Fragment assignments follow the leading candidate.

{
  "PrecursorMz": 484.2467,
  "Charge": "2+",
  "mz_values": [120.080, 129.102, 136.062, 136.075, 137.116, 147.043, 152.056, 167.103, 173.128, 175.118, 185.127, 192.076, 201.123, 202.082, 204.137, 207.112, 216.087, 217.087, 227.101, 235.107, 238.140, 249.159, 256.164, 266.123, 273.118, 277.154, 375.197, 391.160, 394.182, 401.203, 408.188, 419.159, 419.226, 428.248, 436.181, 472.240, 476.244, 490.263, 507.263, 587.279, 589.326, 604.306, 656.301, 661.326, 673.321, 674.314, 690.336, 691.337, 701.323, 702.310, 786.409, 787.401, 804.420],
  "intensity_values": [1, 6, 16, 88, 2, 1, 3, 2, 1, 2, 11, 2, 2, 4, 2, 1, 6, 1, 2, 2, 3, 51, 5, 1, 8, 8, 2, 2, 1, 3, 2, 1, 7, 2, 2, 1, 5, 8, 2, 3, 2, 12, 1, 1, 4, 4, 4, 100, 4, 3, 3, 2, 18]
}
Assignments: 185.127 [y(1)], 256.164 [y(2)], 419.226 [y(3)], 490.263 [y(4)], 604.306 [y(5)], 691.337 [y(6)], 804.420 [y(7)], 277.154 [b(2)], 587.279 [y(5)-NH3], 673.321 [y(6)-H2O], 674.314 [y(6)-NH3], 786.409 [y(7)-H2O], 787.401 [y(7)-NH3], 249.159 [a(2)], 173.128 [int LS-CO], 201.123 [int LS], 202.082 [int SN], 207.112 [int AY-CO], 235.107 [int AY], 273.118 [int SNA], 436.181 [int SNAY], 136.075 [immonium Y]
Proposed peptide: YLSNAYAR[+10.0083] - 99%
Modified residues: a heavy SILAC label on R8; Formula: C37[13C]6H64N8[15N]4O13; Mass error: -1.0 ppm; Explained intensity: 80%; Bonds covered: 7 of 7; Taxon: Homo sapiens; Neutral mass: 966.479 Da; Order not fixed by the main ion series: none

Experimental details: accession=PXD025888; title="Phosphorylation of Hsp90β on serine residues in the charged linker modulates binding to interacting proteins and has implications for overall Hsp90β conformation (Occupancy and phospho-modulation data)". Source organism: Homo sapiens. Data acquired on Orbitrap Fusion.